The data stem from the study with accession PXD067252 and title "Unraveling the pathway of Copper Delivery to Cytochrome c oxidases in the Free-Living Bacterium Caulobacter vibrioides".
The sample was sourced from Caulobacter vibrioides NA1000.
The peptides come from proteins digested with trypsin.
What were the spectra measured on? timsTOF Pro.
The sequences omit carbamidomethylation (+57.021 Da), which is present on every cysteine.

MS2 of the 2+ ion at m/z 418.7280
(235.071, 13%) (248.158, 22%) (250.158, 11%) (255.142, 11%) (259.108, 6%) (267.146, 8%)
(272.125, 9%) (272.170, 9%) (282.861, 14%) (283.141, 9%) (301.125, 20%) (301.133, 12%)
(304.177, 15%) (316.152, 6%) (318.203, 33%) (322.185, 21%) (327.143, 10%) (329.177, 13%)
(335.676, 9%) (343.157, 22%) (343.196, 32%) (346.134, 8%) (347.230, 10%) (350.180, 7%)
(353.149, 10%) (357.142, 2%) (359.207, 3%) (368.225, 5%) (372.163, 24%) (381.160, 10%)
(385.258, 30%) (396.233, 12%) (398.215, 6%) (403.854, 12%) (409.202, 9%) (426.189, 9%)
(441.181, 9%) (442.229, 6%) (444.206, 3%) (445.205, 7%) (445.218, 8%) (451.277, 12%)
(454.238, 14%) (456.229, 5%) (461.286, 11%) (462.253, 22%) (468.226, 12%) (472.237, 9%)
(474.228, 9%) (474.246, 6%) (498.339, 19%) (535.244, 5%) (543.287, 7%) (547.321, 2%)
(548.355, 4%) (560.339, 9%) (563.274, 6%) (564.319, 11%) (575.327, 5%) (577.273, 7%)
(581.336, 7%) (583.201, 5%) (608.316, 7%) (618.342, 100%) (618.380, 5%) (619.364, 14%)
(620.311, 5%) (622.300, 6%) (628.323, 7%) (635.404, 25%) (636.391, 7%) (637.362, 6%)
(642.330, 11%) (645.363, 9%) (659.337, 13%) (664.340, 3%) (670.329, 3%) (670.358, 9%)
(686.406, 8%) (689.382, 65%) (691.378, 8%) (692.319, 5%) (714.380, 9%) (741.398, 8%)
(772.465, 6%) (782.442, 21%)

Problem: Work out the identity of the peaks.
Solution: y6 (618.342); y7 (689.382); int AGVD (343.157); y4 (462.253); y2 (248.158); y3 (347.230); y4-NH3 (445.218)

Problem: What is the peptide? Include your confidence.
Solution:
1. FAGVDVTK | confident

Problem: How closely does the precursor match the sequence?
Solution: Expected m/z 418.7293; deviation -3.0 ppm.

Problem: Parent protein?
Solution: Succinate dehydrogenase flavoprotein subunit (CCNA_03642, A0A0H3CCQ9), residues 338 to 345.

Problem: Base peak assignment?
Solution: The peak at m/z 618.342 is assigned to y6, which represents the last 6 residues (GVDVTK), charge 1+.

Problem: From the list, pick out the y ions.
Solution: y2, y3, y4, y6 and y7.